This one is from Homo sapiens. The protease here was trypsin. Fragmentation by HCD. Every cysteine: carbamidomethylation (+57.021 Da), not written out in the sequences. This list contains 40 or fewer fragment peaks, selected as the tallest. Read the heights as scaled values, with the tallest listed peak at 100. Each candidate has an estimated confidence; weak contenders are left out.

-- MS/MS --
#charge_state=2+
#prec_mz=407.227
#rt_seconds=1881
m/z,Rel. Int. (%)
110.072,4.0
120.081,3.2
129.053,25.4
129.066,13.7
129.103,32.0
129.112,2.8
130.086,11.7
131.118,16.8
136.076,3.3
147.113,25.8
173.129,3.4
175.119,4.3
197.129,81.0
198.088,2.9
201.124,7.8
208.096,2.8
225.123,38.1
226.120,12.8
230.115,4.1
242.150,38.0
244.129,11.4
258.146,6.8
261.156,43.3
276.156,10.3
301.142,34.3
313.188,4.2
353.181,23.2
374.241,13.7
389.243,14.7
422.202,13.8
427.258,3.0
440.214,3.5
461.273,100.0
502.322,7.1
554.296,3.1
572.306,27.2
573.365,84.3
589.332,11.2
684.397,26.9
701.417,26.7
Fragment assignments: y1 +K (147.113) | y2 +N (261.156) | y3 +L (374.241) | y4 +S (461.273) | y5 +Q (589.332) | b2 +[-17.0265]-QI (225.123) | b3 +Q (353.181) | b4 +S (440.214) | y1-H2O (129.103) | y1-NH3 (130.086) | y2-NH3 (244.129) | y5-NH3 (572.306) | b2-NH3 (208.096) | b4-H2O (422.202) | a2 (197.129) | internal-SL-CO (173.129) | internal-SL (201.124) | internal-IQ (242.150)
Likeliest peptide: [-17.0265]-QIQSLNK 99%
Molecular formula: C35H60N10O12 | Matched intensity: 61% | Bond coverage: 5 of 6 | Source protein: Mediator of RNA polymerase II transcription subunit 8 (MED8, Q96G25) | Position in protein: 139-145 | Measured neutral mass: 812.439 Da